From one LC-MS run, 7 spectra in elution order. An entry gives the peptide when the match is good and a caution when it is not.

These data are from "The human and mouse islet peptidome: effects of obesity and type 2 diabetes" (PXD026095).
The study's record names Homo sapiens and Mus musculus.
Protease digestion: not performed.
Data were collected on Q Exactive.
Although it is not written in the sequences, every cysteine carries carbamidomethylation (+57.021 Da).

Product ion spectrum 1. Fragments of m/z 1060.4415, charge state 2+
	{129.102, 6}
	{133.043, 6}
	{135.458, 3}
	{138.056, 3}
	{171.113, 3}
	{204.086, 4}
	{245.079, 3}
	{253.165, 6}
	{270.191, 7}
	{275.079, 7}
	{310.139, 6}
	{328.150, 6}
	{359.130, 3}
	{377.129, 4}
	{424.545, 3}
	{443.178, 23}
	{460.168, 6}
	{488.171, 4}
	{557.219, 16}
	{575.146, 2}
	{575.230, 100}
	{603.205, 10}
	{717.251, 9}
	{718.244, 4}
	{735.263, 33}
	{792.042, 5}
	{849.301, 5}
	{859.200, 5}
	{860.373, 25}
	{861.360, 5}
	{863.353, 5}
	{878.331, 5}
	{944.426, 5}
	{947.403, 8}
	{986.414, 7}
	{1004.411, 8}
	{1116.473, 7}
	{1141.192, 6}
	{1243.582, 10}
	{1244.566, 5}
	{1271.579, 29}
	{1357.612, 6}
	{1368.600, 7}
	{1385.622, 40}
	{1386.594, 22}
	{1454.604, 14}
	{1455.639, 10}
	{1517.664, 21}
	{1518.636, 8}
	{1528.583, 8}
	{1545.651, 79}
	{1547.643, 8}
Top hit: IRSGCNGDSGGPLNCPTEDGG
Certainty: fairly confident
Annotated peaks: {"y6": 575.230, "b15": 1545.651, "b14": 1385.622, "y7": 735.263, "b13": 1271.579, "b8": 860.373, "internal PTED": 443.178, "a15": 1517.664, "y6-H2O": 557.219, "a13": 1243.582, "y7-H2O": 717.251, "b10": 1004.411, "b9": 947.403, "y16-H2O": 1528.583, "internal CN": 275.079, "b2": 270.191, "y11": 1116.473, "b10-H2O": 986.414, "b14-NH3": 1368.600, "b2-NH3": 253.165, "y5-H2O": 460.168, "internal PTE-H2O": 310.139, "internal PTE": 328.150, "immonium C(cam)": 133.043, "y8": 849.301, "y4": 377.129, "internal ED": 245.079}

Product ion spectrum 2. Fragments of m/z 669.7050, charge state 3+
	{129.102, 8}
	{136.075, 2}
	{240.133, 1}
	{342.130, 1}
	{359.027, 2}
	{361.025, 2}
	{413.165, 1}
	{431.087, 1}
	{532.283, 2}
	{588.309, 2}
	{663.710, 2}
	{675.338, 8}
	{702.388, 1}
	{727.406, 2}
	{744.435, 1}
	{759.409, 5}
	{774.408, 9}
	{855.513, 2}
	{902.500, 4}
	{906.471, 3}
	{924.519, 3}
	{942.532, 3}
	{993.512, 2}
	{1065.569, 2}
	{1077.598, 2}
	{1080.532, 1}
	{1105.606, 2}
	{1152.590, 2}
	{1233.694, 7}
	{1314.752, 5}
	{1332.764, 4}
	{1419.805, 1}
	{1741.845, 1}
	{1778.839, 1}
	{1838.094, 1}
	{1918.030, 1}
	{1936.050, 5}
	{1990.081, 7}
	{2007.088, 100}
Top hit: [Acetyl]-SIRVTQKSYKVSTSGPRA
Certainty: fairly confident
Annotated peaks: {"prec": 2007.088, "y8": 774.408, "y7": 675.338, "b10": 1233.694, "b11-H2O": 1314.752, "b11": 1332.764, "y9": 902.500, "b8-H2O": 924.519, "b8": 942.532, "y11": 1152.590, "b6": 727.406, "a9": 1077.598, "b7": 855.513, "immonium Y": 136.075, "b9": 1105.606, "y10": 1065.569, "y6": 588.309, "prec-H2O+++": 663.710, "b17": 1918.030, "b12": 1419.805}

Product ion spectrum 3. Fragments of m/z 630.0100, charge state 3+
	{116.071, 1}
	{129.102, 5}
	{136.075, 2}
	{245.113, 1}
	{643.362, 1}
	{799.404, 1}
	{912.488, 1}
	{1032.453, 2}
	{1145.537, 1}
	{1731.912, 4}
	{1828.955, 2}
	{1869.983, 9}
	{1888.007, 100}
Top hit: RPGGLGSSSLYGLGASRPR
Certainty: tentative
Annotated peaks: {"prec": 1888.007, "y18": 1731.912, "immonium Y": 136.075, "b10": 912.488, "b9": 799.404, "y6": 643.362}

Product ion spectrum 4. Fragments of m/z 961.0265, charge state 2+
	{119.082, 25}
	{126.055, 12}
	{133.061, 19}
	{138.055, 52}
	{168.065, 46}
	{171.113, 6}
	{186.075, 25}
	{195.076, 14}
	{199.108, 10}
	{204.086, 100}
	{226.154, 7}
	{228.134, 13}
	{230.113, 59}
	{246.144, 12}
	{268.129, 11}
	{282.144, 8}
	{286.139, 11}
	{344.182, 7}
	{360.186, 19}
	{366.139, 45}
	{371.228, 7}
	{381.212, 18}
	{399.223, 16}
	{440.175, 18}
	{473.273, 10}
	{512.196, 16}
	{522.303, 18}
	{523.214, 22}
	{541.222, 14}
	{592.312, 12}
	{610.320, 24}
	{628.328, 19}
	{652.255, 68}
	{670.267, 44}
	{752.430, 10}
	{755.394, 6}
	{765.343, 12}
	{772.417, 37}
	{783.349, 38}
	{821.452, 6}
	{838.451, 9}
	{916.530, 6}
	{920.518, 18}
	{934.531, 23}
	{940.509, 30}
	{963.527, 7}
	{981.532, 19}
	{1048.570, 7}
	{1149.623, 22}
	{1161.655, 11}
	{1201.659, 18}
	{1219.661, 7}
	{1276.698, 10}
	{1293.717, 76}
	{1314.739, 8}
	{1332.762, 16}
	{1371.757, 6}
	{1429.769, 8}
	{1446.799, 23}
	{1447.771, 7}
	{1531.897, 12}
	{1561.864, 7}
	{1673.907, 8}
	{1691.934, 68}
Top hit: TQPTSLPKQPAPTTIGGLN
Certainty: fairly confident
Annotated peaks: {"y13": 1293.717, "y17": 1691.934, "b2": 230.113, "y8": 772.417, "y10": 940.509, "b6-H2O": 610.320, "b11": 1149.623, "b9": 981.532, "y1": 133.061, "y4": 360.186, "b6": 628.328, "internal PKQPA": 522.303, "internal PTSL": 399.223, "y2-H2O": 228.134, "y2": 246.144, "y3-NH3": 286.139, "y5": 473.273, "y13-NH3": 1276.698, "b17++": 838.451, "y17-H2O": 1673.907, "b9-H2O": 963.527, "b15": 1561.864, "y8-NH3": 755.394}

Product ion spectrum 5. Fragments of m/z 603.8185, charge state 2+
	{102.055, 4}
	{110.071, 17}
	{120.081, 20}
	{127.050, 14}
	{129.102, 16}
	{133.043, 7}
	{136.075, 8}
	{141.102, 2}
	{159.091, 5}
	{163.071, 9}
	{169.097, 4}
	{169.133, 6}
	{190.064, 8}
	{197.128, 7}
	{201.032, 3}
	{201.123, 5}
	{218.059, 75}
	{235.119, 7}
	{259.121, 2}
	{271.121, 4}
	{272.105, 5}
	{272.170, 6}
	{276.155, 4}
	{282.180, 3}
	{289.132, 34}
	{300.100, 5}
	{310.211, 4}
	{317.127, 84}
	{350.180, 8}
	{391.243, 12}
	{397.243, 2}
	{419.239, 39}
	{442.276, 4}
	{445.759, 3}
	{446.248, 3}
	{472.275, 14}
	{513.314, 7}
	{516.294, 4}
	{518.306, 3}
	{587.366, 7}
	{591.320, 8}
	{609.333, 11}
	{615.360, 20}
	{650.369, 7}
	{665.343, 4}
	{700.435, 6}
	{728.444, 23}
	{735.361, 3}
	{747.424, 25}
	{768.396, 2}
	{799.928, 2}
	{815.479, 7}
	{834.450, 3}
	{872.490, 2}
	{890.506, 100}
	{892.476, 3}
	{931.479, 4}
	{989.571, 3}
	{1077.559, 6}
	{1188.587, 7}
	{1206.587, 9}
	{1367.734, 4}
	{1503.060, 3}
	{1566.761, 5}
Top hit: CGVPAIHPVLSG
Certainty: confident
Annotated peaks: {"y9": 890.506, "b3": 317.127, "b2": 218.059, "internal PAIH": 419.239, "a3": 289.132, "internal PAIHPV": 615.360, "immonium H": 110.071, "y5": 472.275, "y6": 609.333, "y2": 163.071, "y6-H2O": 591.320, "a2": 190.064, "a1": 133.043, "internal VP": 197.128, "internal HP": 235.119, "internal VP-CO": 169.133, "internal LS": 201.123, "internal PA": 169.097, "internal PVL": 310.211, "b9": 931.479, "y3": 276.155, "internal PAIHP": 516.294, "internal PAI": 282.180, "b7": 735.361, "y10": 989.571, "y9++": 445.759, "internal PA-CO": 141.102, "internal PVLS": 397.243, "y9-H2O": 872.490}

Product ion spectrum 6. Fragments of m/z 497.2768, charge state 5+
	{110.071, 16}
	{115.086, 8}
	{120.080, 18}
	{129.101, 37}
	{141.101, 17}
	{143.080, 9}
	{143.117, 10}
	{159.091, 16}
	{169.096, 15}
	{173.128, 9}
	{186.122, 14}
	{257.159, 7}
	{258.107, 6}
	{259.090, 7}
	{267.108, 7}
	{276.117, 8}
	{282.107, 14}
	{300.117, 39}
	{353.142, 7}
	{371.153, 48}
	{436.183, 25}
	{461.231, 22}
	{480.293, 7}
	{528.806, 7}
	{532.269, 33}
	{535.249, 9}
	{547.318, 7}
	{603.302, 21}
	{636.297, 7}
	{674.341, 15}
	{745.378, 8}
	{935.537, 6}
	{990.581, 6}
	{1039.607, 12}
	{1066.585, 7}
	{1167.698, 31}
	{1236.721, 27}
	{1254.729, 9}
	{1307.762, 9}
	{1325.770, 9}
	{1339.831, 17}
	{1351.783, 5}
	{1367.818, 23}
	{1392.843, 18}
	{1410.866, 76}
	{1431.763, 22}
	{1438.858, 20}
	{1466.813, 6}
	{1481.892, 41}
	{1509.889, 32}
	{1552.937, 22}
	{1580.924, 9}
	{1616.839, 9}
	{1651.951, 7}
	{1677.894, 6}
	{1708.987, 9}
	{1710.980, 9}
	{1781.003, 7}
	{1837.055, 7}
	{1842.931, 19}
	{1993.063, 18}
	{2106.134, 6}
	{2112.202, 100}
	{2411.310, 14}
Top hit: APSDPRLRQFLQKSLAAAAGKQE
Certainty: fairly confident
Annotated peaks: {"y19": 2112.202, "b4": 371.153, "internal PSD": 300.117, "y5": 532.269, "y4": 461.231, "y6": 603.302, "immonium F": 120.080, "a2": 141.101, "y7": 674.341, "b2": 169.096, "y22": 2411.310, "internal PSD-H2O": 282.107, "y2": 276.117, "y8": 745.378, "y2-NH3": 259.090, "b4-H2O": 353.142, "internal AGK": 257.159, "y2-H2O": 258.107}

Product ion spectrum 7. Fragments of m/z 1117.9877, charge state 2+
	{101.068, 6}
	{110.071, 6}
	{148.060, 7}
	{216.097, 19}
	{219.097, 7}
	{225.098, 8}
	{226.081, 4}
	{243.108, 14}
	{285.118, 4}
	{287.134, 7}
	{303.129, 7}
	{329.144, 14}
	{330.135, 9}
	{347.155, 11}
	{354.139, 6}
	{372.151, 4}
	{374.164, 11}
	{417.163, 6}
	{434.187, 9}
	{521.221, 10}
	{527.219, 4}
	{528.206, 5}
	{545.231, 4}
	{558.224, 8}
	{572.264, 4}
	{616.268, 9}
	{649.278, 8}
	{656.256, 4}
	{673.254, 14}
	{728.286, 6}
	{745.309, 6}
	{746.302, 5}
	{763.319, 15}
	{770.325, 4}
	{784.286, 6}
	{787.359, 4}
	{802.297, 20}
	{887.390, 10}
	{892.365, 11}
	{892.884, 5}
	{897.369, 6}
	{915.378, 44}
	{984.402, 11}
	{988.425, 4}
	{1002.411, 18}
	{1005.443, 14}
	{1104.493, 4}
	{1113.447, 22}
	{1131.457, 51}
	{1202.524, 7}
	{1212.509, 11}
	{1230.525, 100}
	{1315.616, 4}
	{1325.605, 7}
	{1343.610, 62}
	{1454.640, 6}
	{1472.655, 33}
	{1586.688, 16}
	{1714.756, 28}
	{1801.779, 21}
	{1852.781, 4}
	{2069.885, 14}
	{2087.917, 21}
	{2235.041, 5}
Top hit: HSGFEDELSEVLENQSSQAE
Certainty: confident
Annotated peaks: {"b11": 1230.525, "b12": 1343.610, "b10": 1131.457, "b8": 915.378, "b13": 1472.655, "b15": 1714.756, "b10-H2O": 1113.447, "b19": 2087.917, "b16": 1801.779, "b7": 802.297, "internal QS": 216.097, "b9": 1002.411, "b14": 1586.688, "y7": 763.319, "b19-H2O": 2069.885, "b6": 673.254, "internal NQ": 243.108, "y9": 1005.443, "y3-H2O": 329.144, "y3": 347.155, "b9-H2O": 984.402, "b11-H2O": 1212.509, "internal SSQA": 374.164, "y8": 892.365, "y5": 521.221, "a8": 887.390, "y4": 434.187, "b2": 225.098, "b5": 558.224, "y6": 649.278, "y2": 219.097, "internal SQA": 287.134, "y1": 148.060, "b12-H2O": 1325.605, "a11": 1202.524, "internal QSS": 303.129, "b7-H2O": 784.286, "b13-H2O": 1454.640, "y4-NH3": 417.163, "b8-H2O": 897.369, "internal ENQ-H2O": 354.139, "immonium H": 110.071, "y7-H2O": 745.309, "y7-NH3": 746.302, "b16-NH3++": 892.884, "a12": 1315.616, "y9-NH3": 988.425, "internal ENQ": 372.151, "internal QSS-H2O": 285.118}